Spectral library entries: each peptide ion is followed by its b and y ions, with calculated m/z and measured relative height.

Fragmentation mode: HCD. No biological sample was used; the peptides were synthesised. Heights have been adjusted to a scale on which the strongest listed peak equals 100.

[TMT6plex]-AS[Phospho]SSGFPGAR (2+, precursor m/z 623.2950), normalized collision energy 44
m/z: 175.1190, ab: 100, assignment: y1
m/z: 246.1561, ab: 7, assignment: y2
m/z: 301.2073, ab: 40, assignment: b1
m/z: 303.1775, ab: 3, assignment: y3
m/z: 400.2303, ab: 54, assignment: y4
m/z: 468.2057, ab: 4, assignment: b2
m/z: 547.2987, ab: 9, assignment: y5
m/z: 555.2377, ab: 1, assignment: b3
m/z: 604.3202, ab: 11, assignment: y6
m/z: 691.3522, ab: 11, assignment: y7
m/z: 699.2912, ab: 6, assignment: b5
m/z: 778.3842, ab: 14, assignment: y8
m/z: 846.3596, ab: 4, assignment: b6

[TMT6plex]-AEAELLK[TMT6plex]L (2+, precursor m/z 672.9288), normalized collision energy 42
m/z: 301.2073, ab: 50, assignment: b1
m/z: 430.2499, ab: 51, assignment: b2
m/z: 458.3075, ab: 5, assignment: y6(2+)
m/z: 489.3598, ab: 48, assignment: y2
m/z: 501.2870, ab: 26, assignment: b3
m/z: 602.4438, ab: 30, assignment: y3
m/z: 607.3815, ab: 18, assignment: b7(2+)
m/z: 630.3297, ab: 100, assignment: b4
m/z: 743.4137, ab: 74, assignment: b5
m/z: 844.5705, ab: 8, assignment: y5
m/z: 856.4977, ab: 33, assignment: b6
m/z: 915.6076, ab: 11, assignment: y6
m/z: 1044.6503, ab: 9, assignment: y7

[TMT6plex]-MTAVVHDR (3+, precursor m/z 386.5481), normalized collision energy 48
m/z: 175.1190, ab: 84, assignment: y1
m/z: 214.1060, ab: 15, assignment: y3(2+)
m/z: 290.1459, ab: 31, assignment: y2
m/z: 361.2107, ab: 100, assignment: b1
m/z: 427.2048, ab: 19, assignment: y3
m/z: 462.2584, ab: 97, assignment: b2
m/z: 526.2732, ab: 9, assignment: y4
m/z: 533.2955, ab: 30, assignment: b3
m/z: 625.3416, ab: 1, assignment: y5
m/z: 632.3639, ab: 1, assignment: b4

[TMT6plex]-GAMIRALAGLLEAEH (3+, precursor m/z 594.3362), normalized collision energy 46
m/z: 156.0768, ab: 100, assignment: y1
m/z: 285.1194, ab: 4, assignment: y2
m/z: 287.1917, ab: 3, assignment: b1
m/z: 356.1565, ab: 3, assignment: y3
m/z: 358.2288, ab: 7, assignment: b2
m/z: 379.7309, ab: 6, assignment: b5(2+)
m/z: 415.2494, ab: 2, assignment: b6(2+)
m/z: 471.7914, ab: 2, assignment: b7(2+)
m/z: 489.2693, ab: 12, assignment: b3
m/z: 507.3100, ab: 2, assignment: b8(2+)
m/z: 535.8207, ab: 26, assignment: b9(2+)
m/z: 592.3628, ab: 29, assignment: b10(2+)
m/z: 602.3533, ab: 5, assignment: b4
m/z: 648.9048, ab: 15, assignment: b11(2+)
m/z: 713.4261, ab: 17, assignment: b12(2+)
m/z: 748.9446, ab: 2, assignment: b13(2+)
m/z: 813.4659, ab: 4, assignment: b14(2+)
m/z: 1070.6342, ab: 3, assignment: b9
m/z: 1183.7183, ab: 3, assignment: b10
m/z: 1425.8450, ab: 1, assignment: b12

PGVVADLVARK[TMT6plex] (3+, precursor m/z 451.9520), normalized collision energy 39
m/z: 155.0815, ab: 100, assignment: b2
m/z: 254.1499, ab: 31, assignment: b3
m/z: 266.6920, ab: 1, assignment: y2(2+)
m/z: 302.2106, ab: 2, assignment: y3(2+)
m/z: 351.7448, ab: 2, assignment: y4(2+)
m/z: 353.2183, ab: 4, assignment: b4
m/z: 376.2757, ab: 33, assignment: y1
m/z: 408.2869, ab: 64, assignment: y5(2+)
m/z: 465.8003, ab: 8, assignment: y6(2+)
m/z: 501.3189, ab: 30, assignment: y7(2+)
m/z: 550.8531, ab: 36, assignment: y8(2+)
m/z: 600.3873, ab: 15, assignment: y9(2+)
m/z: 603.4139, ab: 3, assignment: y3
m/z: 628.8980, ab: 42, assignment: y10(2+)
m/z: 702.4824, ab: 2, assignment: y4
m/z: 815.5665, ab: 3, assignment: y5
m/z: 930.5934, ab: 2, assignment: y6
m/z: 1001.6305, ab: 4, assignment: y7

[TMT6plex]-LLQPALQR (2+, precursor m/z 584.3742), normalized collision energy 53
m/z: 175.1190, ab: 43, assignment: y1
m/z: 303.1775, ab: 6, assignment: y2
m/z: 343.2543, ab: 100, assignment: b1
m/z: 416.2616, ab: 3, assignment: y3
m/z: 456.3383, ab: 71, assignment: b2
m/z: 487.2987, ab: 2, assignment: y4
m/z: 584.3969, ab: 49, assignment: b3
m/z: 681.4497, ab: 2, assignment: b4
m/z: 752.4868, ab: 1, assignment: b5
m/z: 825.4941, ab: 1, assignment: y7

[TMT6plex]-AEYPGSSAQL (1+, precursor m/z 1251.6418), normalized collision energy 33
m/z: 260.1605, ab: 3, assignment: y2
m/z: 301.2073, ab: 20, assignment: b1
m/z: 430.2499, ab: 100, assignment: b2
m/z: 593.3132, ab: 98, assignment: b3
m/z: 659.3359, ab: 54, assignment: y7
m/z: 690.3660, ab: 9, assignment: b4
m/z: 747.3875, ab: 13, assignment: b5
m/z: 822.3992, ab: 10, assignment: y8
m/z: 834.4195, ab: 18, assignment: b6
m/z: 921.4515, ab: 18, assignment: b7
m/z: 992.4886, ab: 16, assignment: b8
m/z: 1120.5472, ab: 18, assignment: b9

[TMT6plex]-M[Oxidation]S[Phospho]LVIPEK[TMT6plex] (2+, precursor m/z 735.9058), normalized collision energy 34
m/z: 376.2757, ab: 30, assignment: y1
m/z: 377.2056, ab: 8, assignment: b1
m/z: 505.3183, ab: 3, assignment: y2
m/z: 544.2040, ab: 2, assignment: b2
m/z: 602.3711, ab: 100, assignment: y3
m/z: 715.4551, ab: 27, assignment: y4
m/z: 756.3564, ab: 7, assignment: b4
m/z: 814.5236, ab: 10, assignment: y5
m/z: 869.4405, ab: 5, assignment: b5
m/z: 927.6076, ab: 8, assignment: y6

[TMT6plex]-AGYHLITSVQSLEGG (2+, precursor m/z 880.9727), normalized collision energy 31
m/z: 262.1034, ab: 6, assignment: y3
m/z: 375.1874, ab: 6, assignment: y4
m/z: 462.2195, ab: 7, assignment: y5
m/z: 493.2870, ab: 63, assignment: b7(2+)
m/z: 521.2921, ab: 17, assignment: b3
m/z: 536.8030, ab: 54, assignment: b8(2+)
m/z: 586.3373, ab: 26, assignment: b9(2+)
m/z: 590.2780, ab: 7, assignment: y6
m/z: 650.3666, ab: 100, assignment: b10(2+)
m/z: 658.3510, ab: 46, assignment: b4
m/z: 693.8826, ab: 89, assignment: b11(2+)
m/z: 750.4246, ab: 9, assignment: b12(2+)
m/z: 771.4351, ab: 57, assignment: b5
m/z: 814.9459, ab: 33, assignment: b13(2+)
m/z: 877.4261, ab: 9, assignment: y9
m/z: 884.5192, ab: 81, assignment: b6
m/z: 985.5668, ab: 28, assignment: b7
m/z: 1072.5989, ab: 20, assignment: b8
m/z: 1171.6672, ab: 26, assignment: b9
m/z: 1299.7258, ab: 15, assignment: b10
m/z: 1386.7579, ab: 6, assignment: b11

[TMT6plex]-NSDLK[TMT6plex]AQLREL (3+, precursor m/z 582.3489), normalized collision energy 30
m/z: 132.1019, ab: 3, assignment: y1
m/z: 344.2131, ab: 4, assignment: b1
m/z: 417.2456, ab: 2, assignment: y3
m/z: 431.2452, ab: 1, assignment: b2
m/z: 508.8107, ab: 16, assignment: b5(2+)
m/z: 530.3297, ab: 4, assignment: y4
m/z: 543.8453, ab: 6, assignment: y7(2+)
m/z: 544.3292, ab: 22, assignment: b6(2+)
m/z: 546.2721, ab: 51, assignment: b3
m/z: 600.3873, ab: 100, assignment: y8(2+)
m/z: 608.3585, ab: 22, assignment: b7(2+)
m/z: 658.3882, ab: 2, assignment: y5
m/z: 664.9006, ab: 9, assignment: b8(2+)
m/z: 701.4168, ab: 6, assignment: y10(2+)
m/z: 729.4254, ab: 3, assignment: y6

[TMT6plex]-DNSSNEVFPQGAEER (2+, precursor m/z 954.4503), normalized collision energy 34
m/z: 175.1190, ab: 52, assignment: y1
m/z: 304.1616, ab: 55, assignment: y2
m/z: 345.1971, ab: 54, assignment: b1
m/z: 433.2041, ab: 8, assignment: y3
m/z: 459.2401, ab: 31, assignment: b2
m/z: 504.2412, ab: 7, assignment: y4
m/z: 546.2721, ab: 21, assignment: b3
m/z: 561.2627, ab: 19, assignment: y5
m/z: 633.3041, ab: 15, assignment: b4
m/z: 689.3213, ab: 11, assignment: y6
m/z: 747.3470, ab: 23, assignment: b5
m/z: 786.3741, ab: 100, assignment: y7
m/z: 876.3896, ab: 84, assignment: b6
m/z: 933.4424, ab: 58, assignment: y8
m/z: 975.4581, ab: 98, assignment: b7
m/z: 1032.5109, ab: 41, assignment: y9
m/z: 1122.5265, ab: 97, assignment: b8
m/z: 1161.5535, ab: 11, assignment: y10
m/z: 1275.5964, ab: 12, assignment: y11
m/z: 1347.6378, ab: 13, assignment: b10
m/z: 1362.6284, ab: 22, assignment: y12
m/z: 1449.6605, ab: 21, assignment: y13
m/z: 1475.6964, ab: 7, assignment: b12
m/z: 1563.7034, ab: 24, assignment: y14
m/z: 1604.7390, ab: 7, assignment: b13
m/z: 1733.7816, ab: 8, assignment: b14

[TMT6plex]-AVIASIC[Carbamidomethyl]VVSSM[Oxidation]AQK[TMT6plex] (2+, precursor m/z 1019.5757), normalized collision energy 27
m/z: 301.2073, ab: 43, assignment: b1
m/z: 376.2757, ab: 71, assignment: y1
m/z: 400.2757, ab: 86, assignment: b2
m/z: 513.3598, ab: 100, assignment: b3
m/z: 575.3714, ab: 14, assignment: y3
m/z: 584.3969, ab: 86, assignment: b4
m/z: 671.4290, ab: 43, assignment: b5
m/z: 784.5130, ab: 57, assignment: b6
m/z: 809.4388, ab: 14, assignment: y5
m/z: 896.4709, ab: 57, assignment: y6
m/z: 944.5436, ab: 100, assignment: b7
m/z: 995.5393, ab: 43, assignment: y7
m/z: 1043.6121, ab: 57, assignment: b8
m/z: 1094.6077, ab: 14, assignment: y8
m/z: 1142.6805, ab: 57, assignment: b9
m/z: 1254.6383, ab: 43, assignment: y9
m/z: 1454.7544, ab: 14, assignment: y11